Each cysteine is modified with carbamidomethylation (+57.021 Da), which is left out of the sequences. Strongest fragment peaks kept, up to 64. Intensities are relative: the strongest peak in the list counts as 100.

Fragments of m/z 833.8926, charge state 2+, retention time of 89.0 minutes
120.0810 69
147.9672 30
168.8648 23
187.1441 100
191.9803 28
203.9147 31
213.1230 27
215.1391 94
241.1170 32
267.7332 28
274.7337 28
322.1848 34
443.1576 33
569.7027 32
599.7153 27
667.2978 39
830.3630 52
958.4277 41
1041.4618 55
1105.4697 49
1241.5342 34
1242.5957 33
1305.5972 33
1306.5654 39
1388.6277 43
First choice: TLFSLM[+15.9949]QYSEEFR (99%)
PTMs: oxidation on M6 | Chemical formula: C75H111N17O24S | Theoretical neutral mass: 1665.7709 Da | Intensity explained: 55% | Bonds covered: 7 of 12 | Protein's organism: Homo sapiens
Ions assigned:
ion	m/z
a2	187.1441
b2	215.1391
F immonium	120.0810
y8-CH4SO	1041.4618
y6	830.3630
y8	1105.4697
y7	958.4277
y5	667.2978
y2	322.1848
y10	1305.5972

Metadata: Source organism: Homo sapiens. Experimental condition: material: wound fluid; clinical group: fingertip amputation wound; treatment: silicone finger cap. Proteolytic enzyme: trypsin. Source instrument: Q Exactive HF.